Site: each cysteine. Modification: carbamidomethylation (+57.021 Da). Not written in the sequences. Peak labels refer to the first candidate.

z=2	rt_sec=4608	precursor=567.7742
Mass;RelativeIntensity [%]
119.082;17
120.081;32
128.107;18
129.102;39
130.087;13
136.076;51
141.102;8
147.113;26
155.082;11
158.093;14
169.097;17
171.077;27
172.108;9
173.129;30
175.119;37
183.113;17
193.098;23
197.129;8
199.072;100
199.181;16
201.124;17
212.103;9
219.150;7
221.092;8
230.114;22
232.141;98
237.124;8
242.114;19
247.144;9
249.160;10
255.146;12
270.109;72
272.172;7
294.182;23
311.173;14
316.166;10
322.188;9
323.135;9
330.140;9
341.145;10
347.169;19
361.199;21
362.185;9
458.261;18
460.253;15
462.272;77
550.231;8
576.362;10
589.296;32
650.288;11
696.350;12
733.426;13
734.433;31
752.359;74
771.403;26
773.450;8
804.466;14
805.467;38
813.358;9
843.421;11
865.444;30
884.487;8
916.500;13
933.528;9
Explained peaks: y1+ at 175.119, y2+ at 232.141, y3+ at 347.169, y4+ at 460.253, y5+ at 589.296, y6+ at 752.359, y7+ at 865.444, b2+ at 199.072, b3+ at 270.109, y1-NH3+ at 158.093, y3-NH3+ at 330.140, a2+ at 171.077, a3+ at 242.114, immonium Y at 136.076
ID: (+26)-DGALYELDGR (fairly confident, 90%)
Monoisotopic mass: 1133.5353 Da; Matched intensity: 42%; Cleavages seen: 8 of 9; Protein: Ubiquitin carboxyl-terminal hydrolase (101746072, E5EVW1); Protein positions: 176-185; Species: Bombyx mori; Neutral mass: 1133.534 Da; Residues whose order the peaks leave open: D1-G2

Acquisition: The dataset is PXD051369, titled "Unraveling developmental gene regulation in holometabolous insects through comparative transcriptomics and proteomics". The biological source of the sample is Bombyx mori. Sample details: material: whole animal; time: egg, freshly laid (white); stage: egg. For digestion, trypsin was used. Run on Orbitrap Exploris 480, fragmented with HCD.